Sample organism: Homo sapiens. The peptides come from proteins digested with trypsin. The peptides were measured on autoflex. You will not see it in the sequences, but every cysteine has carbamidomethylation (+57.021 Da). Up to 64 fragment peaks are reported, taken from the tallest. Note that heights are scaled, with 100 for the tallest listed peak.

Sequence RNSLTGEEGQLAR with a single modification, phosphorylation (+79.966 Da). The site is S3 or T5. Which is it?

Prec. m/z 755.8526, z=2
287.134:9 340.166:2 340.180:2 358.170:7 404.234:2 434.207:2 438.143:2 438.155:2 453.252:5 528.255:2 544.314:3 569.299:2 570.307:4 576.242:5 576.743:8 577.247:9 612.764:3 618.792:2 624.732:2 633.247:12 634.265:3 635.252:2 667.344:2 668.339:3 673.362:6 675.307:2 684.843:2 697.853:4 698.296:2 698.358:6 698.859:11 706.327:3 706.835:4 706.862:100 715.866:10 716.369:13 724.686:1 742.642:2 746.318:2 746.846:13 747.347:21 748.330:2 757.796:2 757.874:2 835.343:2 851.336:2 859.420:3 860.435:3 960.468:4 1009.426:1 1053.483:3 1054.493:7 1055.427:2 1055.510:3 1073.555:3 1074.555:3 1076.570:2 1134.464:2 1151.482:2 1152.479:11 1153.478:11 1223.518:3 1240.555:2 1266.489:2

site: S3 | peptide: RNS[+79.9663]LTGEEGQLAR. The ions b3 at 438.155, y9 at 960.468 and y10 at 1073.555 fit S3 and not T5.

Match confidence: 0.99
Ion assignments:
prec-H3PO4²⁺	706.862
prec-NH3²⁺	747.347
prec-H2O²⁺	746.846
b10+i	1153.478
b10	1152.479
b10²⁺+i	577.247
b10²⁺	576.743
b10-H3PO4	1054.493
y6	673.362
b4-H3PO4	453.252
y9	960.468
y8	859.420
y10+i	1074.555
y5	544.314
y11-NH3	1223.518
y10	1073.555
b5-H2O	634.265
b3-H3PO4	340.166
y11	1240.555
b10-H2O	1134.464
b3	438.155
b5-NH3	635.252